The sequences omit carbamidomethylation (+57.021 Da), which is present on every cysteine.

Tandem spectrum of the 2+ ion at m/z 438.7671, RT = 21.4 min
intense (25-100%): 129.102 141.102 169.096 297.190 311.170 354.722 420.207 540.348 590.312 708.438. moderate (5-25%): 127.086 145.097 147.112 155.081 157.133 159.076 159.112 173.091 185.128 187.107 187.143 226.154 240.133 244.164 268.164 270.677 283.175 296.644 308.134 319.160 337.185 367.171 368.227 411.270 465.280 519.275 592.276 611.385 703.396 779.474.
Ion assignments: 129.102 [y(1)-18], 141.102 [a(2)], 147.112 [y(1)], 169.096 [b(2)], 226.154 [y(2)-18], 240.133 [int APA], 244.164 [y(2)], 270.677 [y(5)(2+)], 297.190 [int PAK], 337.185 [b(4)], 354.722 [y(7)(2+)], 368.227 [int APAK], 465.280 [int PAPAK], 540.348 [y(5)], 611.385 [y(6)], 708.438 [y(7)], 779.474 [y(8)]
Ranked matches: {"PAPAPAKPK": "secure, 99%"}
Precursor mass error: -3.7 ppm
Matched intensity: 63%
Bond coverage: 6 of 8
Observed mass: 875.520 Da
Order not fixed by the main ion series: P5-K7

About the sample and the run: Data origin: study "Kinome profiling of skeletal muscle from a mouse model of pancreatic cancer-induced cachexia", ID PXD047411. Source species: Mus musculus. The sample: strain: C57BL/6J; material: quadriceps muscle; extract: multiplexed kinase inhibitor bead enrichment. The peptides result from digestion with trypsin. Which instrument and fragmentation? Q Exactive HF and HCD.